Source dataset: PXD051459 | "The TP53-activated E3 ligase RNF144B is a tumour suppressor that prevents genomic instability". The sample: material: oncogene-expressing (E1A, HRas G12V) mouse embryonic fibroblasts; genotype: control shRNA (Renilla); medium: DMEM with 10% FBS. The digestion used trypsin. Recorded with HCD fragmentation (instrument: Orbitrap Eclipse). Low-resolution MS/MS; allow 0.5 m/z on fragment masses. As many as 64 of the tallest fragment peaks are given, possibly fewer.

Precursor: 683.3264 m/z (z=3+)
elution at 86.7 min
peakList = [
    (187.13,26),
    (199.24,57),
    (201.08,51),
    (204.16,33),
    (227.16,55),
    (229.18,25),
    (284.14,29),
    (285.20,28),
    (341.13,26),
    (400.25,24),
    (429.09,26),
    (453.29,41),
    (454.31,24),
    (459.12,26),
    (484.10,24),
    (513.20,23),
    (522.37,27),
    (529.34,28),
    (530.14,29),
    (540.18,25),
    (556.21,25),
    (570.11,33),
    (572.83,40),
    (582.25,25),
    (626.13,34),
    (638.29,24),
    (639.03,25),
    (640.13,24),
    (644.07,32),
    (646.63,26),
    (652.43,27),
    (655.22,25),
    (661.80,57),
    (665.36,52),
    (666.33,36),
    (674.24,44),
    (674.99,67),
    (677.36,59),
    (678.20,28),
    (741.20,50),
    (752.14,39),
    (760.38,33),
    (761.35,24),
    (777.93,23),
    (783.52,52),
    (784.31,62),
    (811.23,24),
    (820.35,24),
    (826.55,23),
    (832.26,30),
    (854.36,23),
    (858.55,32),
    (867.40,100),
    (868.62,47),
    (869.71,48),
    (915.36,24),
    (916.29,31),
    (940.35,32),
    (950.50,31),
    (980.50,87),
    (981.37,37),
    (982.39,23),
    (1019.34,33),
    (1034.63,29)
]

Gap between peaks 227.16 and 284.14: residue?
Observed difference: 56.98. Matching residue: glycine (G). Residue mass: 57.02.

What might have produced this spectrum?
LLGNMPENAQIDDDLFDK, 0.99

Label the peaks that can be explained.
a2 at 199.24 | b2 at 227.16 | b3 at 284.14 | y4 at 522.37 | b5 at 529.34 | parent-H2O^3 at 677.36 | y6 at 752.14 | y13^2 at 760.38 | b15^2 at 820.35 | y7 at 867.40 | b9 at 940.35 | y8 at 980.50 | y8 M+1 at 981.37

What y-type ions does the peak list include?
y4, y6, y7, y8 and y13.